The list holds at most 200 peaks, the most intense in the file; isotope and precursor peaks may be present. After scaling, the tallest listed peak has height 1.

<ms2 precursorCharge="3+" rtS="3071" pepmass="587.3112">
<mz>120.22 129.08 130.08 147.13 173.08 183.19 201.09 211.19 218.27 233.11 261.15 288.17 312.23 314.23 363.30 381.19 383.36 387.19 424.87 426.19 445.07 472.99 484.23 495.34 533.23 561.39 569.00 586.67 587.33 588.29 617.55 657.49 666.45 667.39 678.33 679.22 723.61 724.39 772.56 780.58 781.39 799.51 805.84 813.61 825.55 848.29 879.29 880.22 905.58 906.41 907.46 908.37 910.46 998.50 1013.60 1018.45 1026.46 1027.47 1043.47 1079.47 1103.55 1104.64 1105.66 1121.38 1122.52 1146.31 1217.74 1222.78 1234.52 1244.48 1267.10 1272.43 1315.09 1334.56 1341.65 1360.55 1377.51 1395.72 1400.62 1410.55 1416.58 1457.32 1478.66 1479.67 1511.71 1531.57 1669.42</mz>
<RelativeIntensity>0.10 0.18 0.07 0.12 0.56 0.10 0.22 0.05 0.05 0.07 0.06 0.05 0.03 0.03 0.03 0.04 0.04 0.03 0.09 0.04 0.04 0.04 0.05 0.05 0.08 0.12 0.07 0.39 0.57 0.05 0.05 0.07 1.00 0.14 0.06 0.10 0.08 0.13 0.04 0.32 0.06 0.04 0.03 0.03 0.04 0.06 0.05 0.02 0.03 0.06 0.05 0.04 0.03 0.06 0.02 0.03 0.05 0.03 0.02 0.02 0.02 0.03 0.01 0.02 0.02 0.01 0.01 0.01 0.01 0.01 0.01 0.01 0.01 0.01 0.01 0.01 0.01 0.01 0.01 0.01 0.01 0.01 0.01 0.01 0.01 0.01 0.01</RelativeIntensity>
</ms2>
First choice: TVLDPITGDLSDTRTR (90%)
Chemical formula: C73H126N22O28
Monoisotopic mass: 1758.9112 Da
Precursor error: +0.3 ppm
Intensity explained: 40%
Bond coverage: 6 of 15
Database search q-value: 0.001
Protein's organism: Xenopus laevis
Precursor neutral mass: 1758.912 Da
Ions assigned: 666.45: y12++; 173.08: a2+; 780.58: y14++; 201.09: b2+; 561.39: y10++; 183.19: b2-H2O+; 424.87: y7++; 533.23: y4+; 848.29: y7+; 314.23: b3+

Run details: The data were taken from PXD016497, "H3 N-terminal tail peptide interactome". The sample derives from Xenopus laevis. The study asks why the histone variant H3.3, and in particular its serine 31, is required for Xenopus gastrulation. Biotinylated H3.3 N-terminal tail peptides (wild type, S31A, phospho-mimic S31D) were used as baits in pull-downs from interphase or mitotic Xenopus egg extracts to identify proteins attracted or repelled by the S31 change. The sample: material: egg extract; extract: biotinylated H3.3 N-terminal tail peptide pull-down, streptavidin beads. Proteolysis was carried out with trypsin. Spectra from Orbitrap Fusion, fragmentation method HCD. Fragment masses are of low resolution, good to about 0.5 m/z.